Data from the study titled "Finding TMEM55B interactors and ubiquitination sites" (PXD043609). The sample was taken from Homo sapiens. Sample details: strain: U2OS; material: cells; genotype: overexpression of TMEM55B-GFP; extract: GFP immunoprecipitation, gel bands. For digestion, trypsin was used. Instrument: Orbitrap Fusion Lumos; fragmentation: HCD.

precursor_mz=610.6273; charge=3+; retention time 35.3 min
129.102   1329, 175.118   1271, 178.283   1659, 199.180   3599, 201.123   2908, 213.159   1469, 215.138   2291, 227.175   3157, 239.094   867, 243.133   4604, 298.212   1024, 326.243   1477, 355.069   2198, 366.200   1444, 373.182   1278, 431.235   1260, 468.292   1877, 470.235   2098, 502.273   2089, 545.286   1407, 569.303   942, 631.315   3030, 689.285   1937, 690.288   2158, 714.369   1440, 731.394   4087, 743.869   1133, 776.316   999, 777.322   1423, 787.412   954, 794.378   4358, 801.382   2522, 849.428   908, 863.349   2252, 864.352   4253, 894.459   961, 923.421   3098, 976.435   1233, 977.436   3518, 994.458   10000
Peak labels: {"y12 2+": 743.869, "y13 2+ +D": 801.382, "y1-H2O": 129.102, "y14-NH3 2+": 849.428, "a2": 201.123}
Peptide: DLDAEC(cam)LHRTELETK
How sure: weak
Close rivals: nothing close